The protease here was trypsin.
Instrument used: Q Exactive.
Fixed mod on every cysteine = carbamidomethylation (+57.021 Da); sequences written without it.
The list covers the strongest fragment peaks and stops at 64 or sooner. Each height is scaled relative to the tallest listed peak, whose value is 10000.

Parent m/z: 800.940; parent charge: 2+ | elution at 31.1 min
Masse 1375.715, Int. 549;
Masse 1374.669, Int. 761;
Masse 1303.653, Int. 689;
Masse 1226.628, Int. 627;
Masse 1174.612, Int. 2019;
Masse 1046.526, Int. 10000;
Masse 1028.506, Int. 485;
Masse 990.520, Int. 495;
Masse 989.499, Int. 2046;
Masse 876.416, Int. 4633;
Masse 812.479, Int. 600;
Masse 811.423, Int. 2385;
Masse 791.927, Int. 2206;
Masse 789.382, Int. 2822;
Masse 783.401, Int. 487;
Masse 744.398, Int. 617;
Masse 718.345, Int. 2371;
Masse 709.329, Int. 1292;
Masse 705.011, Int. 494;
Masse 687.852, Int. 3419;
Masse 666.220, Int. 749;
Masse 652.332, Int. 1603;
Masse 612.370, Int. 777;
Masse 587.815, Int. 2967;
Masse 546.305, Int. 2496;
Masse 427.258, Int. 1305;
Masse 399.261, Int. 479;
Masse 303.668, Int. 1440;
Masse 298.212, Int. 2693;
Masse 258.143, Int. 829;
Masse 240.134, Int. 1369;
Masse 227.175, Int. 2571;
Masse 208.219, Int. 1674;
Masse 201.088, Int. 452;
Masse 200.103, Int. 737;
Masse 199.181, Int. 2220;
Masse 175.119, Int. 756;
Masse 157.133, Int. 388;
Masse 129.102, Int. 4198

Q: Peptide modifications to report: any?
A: No, none.

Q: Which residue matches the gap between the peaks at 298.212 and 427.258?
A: The residue matching the gap of 129.046 is glutamate (E), residue mass 129.043.

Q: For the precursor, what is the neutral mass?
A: That works out to 1599.865 Da: (m/z − 1.00728) × 2.

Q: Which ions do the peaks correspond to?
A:
m/z 175.119: y1+
m/z 546.305: y6+
m/z 718.345: y8+
m/z 789.382: y9+
m/z 876.416: y10+
m/z 989.499: y11+
m/z 1046.526: y12+
m/z 1174.612: y13+
m/z 587.815: y13++
m/z 1303.653: y14+
m/z 652.332: y14++
m/z 687.852: y15++
m/z 744.398: y16++
m/z 227.175: b2+
m/z 298.212: b3+
m/z 427.258: b4+
m/z 612.370: b6+
m/z 812.479: b8+
m/z 1028.506: y12-H2O+
m/z 199.181: a2+
m/z 399.261: a4+
m/z 791.927: precursor-H2O++
m/z 201.088: internal AE
m/z 240.134: internal EK-H2O
m/z 258.143: internal EK

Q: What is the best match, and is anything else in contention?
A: LLAEKGLSAGDVAGSGR
Estimated confidence: very strong